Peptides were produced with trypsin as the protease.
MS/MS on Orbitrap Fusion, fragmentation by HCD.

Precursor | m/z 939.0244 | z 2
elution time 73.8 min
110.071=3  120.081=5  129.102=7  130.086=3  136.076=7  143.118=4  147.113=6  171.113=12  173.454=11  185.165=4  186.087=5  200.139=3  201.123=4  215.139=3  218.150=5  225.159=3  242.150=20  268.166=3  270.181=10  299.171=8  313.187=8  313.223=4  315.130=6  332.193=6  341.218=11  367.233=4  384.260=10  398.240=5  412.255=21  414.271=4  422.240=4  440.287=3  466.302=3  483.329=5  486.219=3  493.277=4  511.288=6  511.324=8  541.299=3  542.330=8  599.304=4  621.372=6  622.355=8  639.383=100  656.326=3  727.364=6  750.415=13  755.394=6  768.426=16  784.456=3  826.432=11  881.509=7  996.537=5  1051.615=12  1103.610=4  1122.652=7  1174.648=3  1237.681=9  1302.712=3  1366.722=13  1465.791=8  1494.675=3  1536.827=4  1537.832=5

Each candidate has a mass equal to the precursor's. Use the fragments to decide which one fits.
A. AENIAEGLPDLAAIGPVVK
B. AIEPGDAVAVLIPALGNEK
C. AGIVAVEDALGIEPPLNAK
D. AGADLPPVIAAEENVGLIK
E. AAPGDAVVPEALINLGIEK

Selected: C, AGIVAVEDALGIEPPLNAK. How many b and y ions match? 2 for A, 1 for B, 20 for C, 2 for D and 1 for E.

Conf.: secure
Annotated peaks:
639.38 y6
412.26 b5
242.15 b3
768.43 y7
1366.72 y13
750.42 y7-H2O
171.11 internal GI
1051.62 y10
341.22 b4
826.43 b9
270.18 internal GIV
384.26 a5
1237.68 y12
542.33 y5
299.17 internal LNA
1465.79 y14
622.36 b7-H2O
511.32 b6
1122.65 y11
129.10 y1-H2O
881.51 y8
755.39 b8
332.19 y3
147.11 y1
1537.83 y15 M+1
186.09 internal NA
218.15 y2
483.33 a6
996.54 b11
1536.83 y15
313.22 a4
143.12 internal GI-CO
422.24 internal PPLN
493.28 internal PPLNA
201.12 y2-NH3
200.14 y2-H2O
130.09 y1-NH3